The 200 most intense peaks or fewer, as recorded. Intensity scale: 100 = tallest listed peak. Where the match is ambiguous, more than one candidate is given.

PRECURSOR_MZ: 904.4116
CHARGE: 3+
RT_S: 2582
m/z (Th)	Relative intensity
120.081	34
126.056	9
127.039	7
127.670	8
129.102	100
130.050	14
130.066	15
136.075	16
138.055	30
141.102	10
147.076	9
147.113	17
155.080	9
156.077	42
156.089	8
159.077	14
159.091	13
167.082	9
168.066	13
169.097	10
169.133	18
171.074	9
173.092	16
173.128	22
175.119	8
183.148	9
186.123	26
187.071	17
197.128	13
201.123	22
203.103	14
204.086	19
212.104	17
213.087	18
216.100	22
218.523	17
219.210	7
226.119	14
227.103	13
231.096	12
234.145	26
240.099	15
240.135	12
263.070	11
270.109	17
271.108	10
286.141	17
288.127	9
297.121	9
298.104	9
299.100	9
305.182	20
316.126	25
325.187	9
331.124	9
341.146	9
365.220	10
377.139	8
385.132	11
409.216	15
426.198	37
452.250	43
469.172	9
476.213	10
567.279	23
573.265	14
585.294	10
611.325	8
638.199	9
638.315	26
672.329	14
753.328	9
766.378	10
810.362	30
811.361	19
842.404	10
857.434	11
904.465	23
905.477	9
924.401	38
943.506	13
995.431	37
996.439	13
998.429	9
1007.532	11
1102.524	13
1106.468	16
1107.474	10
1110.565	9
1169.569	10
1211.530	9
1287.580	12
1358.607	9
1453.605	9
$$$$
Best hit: GKPVNDFVEGEDATQEANGDADFASK
Estimated probability: 0.99
Lower-ranked matches: -
Monoisotopic mass: 2710.1994 Da | Matched intensity: 42% | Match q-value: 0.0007 | Neutral mass: 2710.213 Da
Fragment annotation:
| m/z | ion |
|---|---|
| 120.08 | immonium F |
| 129.10 | y1-H2O |
| 147.11 | y1 |
| 169.10 | b2-NH3 |
| 186.12 | b2 |
| 234.15 | y2 |
| 240.14 | b5-NH3 2+ |
| 286.14 | VEG internal |
| 305.18 | y3 |
| 365.22 | b4-NH3 |
| 426.20 | PVND internal |
| 452.25 | y4 |
| 476.21 | VNDF internal |
| 567.28 | y5 |
| 573.27 | PVNDF internal |
| 611.33 | b6 |
| 638.32 | y6 |
| 753.33 | y7 |
| 810.36 | y8 |
| 811.36 | y8 13C |
| 924.40 | y9 |
| 995.43 | y10 |
| 996.44 | y10 13C |
| 1106.47 | y11-H2O |
| 1107.47 | y11-H2O 13C |
| 1287.58 | b12 |
| 1358.61 | b13 |

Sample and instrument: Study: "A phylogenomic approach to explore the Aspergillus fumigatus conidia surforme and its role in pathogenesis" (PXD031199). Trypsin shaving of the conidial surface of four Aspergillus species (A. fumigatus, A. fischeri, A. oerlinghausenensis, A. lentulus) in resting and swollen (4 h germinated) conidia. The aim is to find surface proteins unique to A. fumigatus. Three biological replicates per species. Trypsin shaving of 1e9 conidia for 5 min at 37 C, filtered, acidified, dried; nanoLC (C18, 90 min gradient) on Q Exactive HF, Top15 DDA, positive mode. Sample conditions: material: conidial surface peptides (trypsin shaving); medium: potato dextrose agar. Cleavage enzyme: trypsin. MS used: Q Exactive HF.